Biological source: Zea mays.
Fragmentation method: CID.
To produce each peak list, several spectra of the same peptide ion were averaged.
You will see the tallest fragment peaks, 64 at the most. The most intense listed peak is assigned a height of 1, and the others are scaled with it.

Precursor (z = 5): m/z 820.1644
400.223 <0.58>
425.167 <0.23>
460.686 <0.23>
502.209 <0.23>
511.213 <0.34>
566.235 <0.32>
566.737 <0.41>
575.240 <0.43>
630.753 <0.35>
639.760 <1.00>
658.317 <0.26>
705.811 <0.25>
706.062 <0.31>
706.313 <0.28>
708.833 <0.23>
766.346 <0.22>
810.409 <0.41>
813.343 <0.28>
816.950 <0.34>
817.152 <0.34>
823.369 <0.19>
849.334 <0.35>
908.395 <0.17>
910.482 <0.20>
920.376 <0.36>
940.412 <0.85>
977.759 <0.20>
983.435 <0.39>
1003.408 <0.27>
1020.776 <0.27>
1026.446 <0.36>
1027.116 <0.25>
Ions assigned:
mz,ion
400.22,y3
425.17,b7^2
460.69,b8^2
502.21,b9-H2O^2
511.21,b9^2
566.24,b10-H2O^2
566.74,b10-NH3^2
575.24,b10^2
630.75,b11-H2O^2
639.76,b11^2
658.32,y11^2
708.83,y12^2
766.35,y13^2
810.41,y7
823.37,y14^2
849.33,b7
920.38,b8
940.41,y24^3
983.44,y25^3
1003.41,b9-H2O
Sequences that fit:
- ESHHQTEATQEPVFDHQDSFTNDTQDYVSSHVPQR	90%
Chemical formula: C173H250N52O65
Matched intensity: 70%
Residues the ladder does not order: E1-E7, P12-T21, Q25-V28, S29-V32, P33-R35